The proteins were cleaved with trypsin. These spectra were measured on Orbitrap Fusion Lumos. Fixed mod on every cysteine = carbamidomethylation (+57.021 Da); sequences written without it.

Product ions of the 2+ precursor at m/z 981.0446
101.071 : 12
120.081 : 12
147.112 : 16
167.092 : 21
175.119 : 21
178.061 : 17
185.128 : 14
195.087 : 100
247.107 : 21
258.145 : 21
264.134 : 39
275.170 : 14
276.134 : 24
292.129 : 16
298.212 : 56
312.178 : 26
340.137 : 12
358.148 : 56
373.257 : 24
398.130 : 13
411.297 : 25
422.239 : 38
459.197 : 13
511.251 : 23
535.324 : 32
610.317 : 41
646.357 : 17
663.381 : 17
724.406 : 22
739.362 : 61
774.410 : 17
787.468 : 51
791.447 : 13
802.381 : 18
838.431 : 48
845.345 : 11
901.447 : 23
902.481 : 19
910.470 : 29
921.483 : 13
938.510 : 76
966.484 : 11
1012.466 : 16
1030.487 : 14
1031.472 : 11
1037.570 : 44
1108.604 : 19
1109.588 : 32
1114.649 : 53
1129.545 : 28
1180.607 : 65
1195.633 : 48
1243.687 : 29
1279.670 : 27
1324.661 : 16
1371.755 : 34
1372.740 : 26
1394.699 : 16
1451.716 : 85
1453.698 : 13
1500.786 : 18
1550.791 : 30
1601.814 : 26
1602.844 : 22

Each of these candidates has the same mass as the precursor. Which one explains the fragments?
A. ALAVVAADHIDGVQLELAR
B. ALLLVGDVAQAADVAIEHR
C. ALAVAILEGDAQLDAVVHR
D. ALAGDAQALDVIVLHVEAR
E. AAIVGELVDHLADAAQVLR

Option B. Matched b and y ions by option: 3 for A, 12 for B, 4 for C, 3 for D and 1 for E.

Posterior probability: 0.99
Annotated peaks:
1451.716: y14
1180.607: y11
298.212: b3
1550.791: y15
910.470: y8
1279.670: y12
312.178: y2
411.297: b4
724.406: y6
175.119: y1
1394.699: y13
185.128: b2
101.071: imm. Q